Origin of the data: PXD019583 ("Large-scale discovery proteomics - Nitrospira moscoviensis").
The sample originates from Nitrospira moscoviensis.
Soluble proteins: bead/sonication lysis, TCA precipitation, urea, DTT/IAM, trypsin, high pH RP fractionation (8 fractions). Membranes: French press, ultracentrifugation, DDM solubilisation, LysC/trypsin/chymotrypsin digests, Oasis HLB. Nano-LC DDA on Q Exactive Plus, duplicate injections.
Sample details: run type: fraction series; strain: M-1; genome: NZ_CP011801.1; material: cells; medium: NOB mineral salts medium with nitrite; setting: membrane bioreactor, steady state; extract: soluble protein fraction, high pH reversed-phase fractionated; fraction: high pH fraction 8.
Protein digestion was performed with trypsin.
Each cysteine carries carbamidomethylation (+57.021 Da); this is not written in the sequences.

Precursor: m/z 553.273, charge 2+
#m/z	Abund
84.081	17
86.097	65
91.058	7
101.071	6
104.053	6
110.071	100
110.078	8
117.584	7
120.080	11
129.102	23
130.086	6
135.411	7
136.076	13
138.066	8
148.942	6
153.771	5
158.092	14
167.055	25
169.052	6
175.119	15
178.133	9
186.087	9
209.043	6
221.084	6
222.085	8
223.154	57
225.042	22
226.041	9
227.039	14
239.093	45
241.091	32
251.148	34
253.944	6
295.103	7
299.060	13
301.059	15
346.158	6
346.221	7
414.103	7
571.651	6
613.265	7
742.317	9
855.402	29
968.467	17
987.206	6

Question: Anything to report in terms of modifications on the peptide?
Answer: No, nothing to report.

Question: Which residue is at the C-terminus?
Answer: Arginine (R).

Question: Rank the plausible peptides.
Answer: HLIESYMGR
Estimated confidence: high, 99%

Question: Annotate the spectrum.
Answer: {"Imm-L/I": 86.097, "Imm-M": 104.053, "Imm-H": 110.071, "Imm-Y": 136.076, "y1-NH3": 158.092, "y1": 175.119, "a2": 223.154, "b2": 251.148, "y3-NH3": 346.158, "b3-H2O": 346.221, "y6": 742.317, "y7": 855.402}

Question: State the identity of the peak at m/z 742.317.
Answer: Identity of m/z 742.317: y6 - the last 6 residues (ESYMGR), charge 1+.